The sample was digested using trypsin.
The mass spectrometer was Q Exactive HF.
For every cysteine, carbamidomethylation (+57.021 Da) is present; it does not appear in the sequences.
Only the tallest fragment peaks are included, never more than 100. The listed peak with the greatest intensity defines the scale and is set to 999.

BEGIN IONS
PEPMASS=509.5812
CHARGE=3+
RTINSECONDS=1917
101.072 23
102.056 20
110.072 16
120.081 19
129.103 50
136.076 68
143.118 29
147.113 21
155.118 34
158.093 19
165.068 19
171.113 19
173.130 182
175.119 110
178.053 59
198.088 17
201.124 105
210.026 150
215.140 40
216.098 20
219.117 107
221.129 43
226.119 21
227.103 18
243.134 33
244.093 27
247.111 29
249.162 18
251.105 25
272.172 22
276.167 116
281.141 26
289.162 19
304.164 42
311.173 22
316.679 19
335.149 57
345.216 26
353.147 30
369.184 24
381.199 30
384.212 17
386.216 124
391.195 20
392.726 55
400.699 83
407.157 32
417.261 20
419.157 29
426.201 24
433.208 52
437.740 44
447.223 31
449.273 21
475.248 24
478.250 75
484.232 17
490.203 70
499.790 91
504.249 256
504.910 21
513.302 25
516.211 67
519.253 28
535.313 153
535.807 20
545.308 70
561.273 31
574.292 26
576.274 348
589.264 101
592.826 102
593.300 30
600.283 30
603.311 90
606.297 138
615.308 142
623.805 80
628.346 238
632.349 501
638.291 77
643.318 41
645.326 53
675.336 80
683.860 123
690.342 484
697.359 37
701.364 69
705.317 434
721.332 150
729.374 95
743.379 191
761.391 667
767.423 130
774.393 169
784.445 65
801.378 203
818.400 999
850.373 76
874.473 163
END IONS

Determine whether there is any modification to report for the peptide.
Yes, it carries oxidation on M1.

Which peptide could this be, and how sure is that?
{"M[Oxidation]VQDYIESQNRK": "secure, 99%"}

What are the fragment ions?
y1 (147.11); y3 (417.26); y4 (545.31); y5 (632.35); y5^2+ (316.68); y6 (761.39); y6^2+ (381.20); y7 (874.47); y7^2+ (437.74); y11^2+ (690.34); b2 (247.11); b4 (490.20); y1-H2O (129.10); y6-H2O (743.38); b3-CH4SO (311.17); b4-CH4SO (426.20); b5-CH4SO (589.26); a2 (219.12); internal-QDY (407.16); Q immonium (101.07); E immonium (102.06); Y immonium (136.08)

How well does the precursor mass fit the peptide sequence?
With a calculated m/z of 509.5804, the error comes to +1.5 ppm.